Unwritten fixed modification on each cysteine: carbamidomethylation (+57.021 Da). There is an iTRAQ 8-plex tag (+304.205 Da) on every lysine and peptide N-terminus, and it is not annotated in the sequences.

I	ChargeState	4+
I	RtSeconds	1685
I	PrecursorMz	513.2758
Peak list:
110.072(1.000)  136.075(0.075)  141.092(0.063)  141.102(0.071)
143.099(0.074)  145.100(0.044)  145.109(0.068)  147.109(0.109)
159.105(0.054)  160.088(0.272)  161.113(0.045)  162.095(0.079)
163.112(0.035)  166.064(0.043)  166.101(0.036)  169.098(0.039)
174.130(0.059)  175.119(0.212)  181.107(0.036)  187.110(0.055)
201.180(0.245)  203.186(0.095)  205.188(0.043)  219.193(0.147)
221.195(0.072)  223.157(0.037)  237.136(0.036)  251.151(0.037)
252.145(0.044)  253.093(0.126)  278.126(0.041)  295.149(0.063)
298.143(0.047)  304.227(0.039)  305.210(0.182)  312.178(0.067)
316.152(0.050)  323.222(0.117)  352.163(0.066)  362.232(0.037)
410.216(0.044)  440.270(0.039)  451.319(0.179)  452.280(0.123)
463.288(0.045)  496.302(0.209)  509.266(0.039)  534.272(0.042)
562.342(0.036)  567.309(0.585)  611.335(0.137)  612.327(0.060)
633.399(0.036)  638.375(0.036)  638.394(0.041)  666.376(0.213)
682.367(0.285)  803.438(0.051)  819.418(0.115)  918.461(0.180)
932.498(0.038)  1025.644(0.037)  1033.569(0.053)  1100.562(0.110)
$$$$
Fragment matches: [(175.119, "y1 +R"), (312.178, "y2 +H"), (496.302, "y4 +AI"), (611.335, "y5 +D"), (682.367, "y6 +A"), (819.418, "y7 +H"), (410.216, "y7^2"), (932.498, "y8 +L"), (1033.569, "y9 +T"), (452.280, "b1 +F"), (567.309, "b2 +D"), (666.376, "b3 +V"), (803.438, "b4 +H"), (918.461, "b5 +D"), (509.266, "b6^2 +V"), (295.149, "y2-17"), (1100.562, "b7-18"), (638.375, "a3"), (223.157, "LH-28 internal"), (237.136, "VH internal"), (251.151, "LH internal"), (253.093, "HD internal"), (316.152, "DVT internal"), (352.163, "DVH internal"), (110.072, "imm H")]
Putative IDs: {"FDVHDVTLHADAIHR": 0.99}
Modified residues: only the fixed ones; Calculated monoisotopic mass: 2049.0699 Da; Error: +2.1 ppm; Matched intensity: 58%; Bonds covered: 13 of 14; Taxon: Mus musculus; Precursor neutral mass: 2049.074 Da

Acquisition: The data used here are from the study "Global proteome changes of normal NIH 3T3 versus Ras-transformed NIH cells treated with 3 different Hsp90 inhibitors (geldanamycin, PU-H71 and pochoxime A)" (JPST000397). The sample originates from Mus musculus. Recorded for this sample: material: cultured fibroblast cells; time: 24 h treatment; medium: DMEM with 10% fetal bovine serum; mixed in run: normal NIH-3T3 and Ras-transformed NIH-3T3 cells treated with vehicle (DMSO), geldanamycin, PU-H71 or pochoxime A. Proteins were proteolysed with trypsin. The measurements were made on TripleTOF 5600.